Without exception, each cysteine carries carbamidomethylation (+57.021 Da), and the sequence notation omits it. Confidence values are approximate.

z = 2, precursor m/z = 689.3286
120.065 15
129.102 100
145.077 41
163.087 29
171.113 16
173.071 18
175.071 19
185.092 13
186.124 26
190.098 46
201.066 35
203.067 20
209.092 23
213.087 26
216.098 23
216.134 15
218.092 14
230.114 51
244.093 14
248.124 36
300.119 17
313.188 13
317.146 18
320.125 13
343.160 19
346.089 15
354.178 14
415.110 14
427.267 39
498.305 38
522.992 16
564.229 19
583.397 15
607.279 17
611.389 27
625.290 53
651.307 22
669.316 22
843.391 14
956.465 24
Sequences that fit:
1. LGKQAIDDDSSQT 99%
Modifications: none; Error: +0.5 ppm; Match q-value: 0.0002; Protein: Electron transfer flavoprotein subunit beta (etfb-1, Q9TXI4); Protein positions: 119-131; Protein's organism: Caenorhabditis elegans; Measured neutral mass: 1376.643 Da; Cleavage: one end was not made by the enzyme
Annotated peaks:
120.065  y1
248.124  y2
171.113  b2
427.267  b4
498.305  b5
611.389  b6
956.465  b9
230.114  y2-H2O
317.146  y3-H2O
583.397  a6
313.188  internal-QAI
346.089  internal-DDD

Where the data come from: The sample comes from Caenorhabditis elegans. The proteins had been digested by chymotrypsin.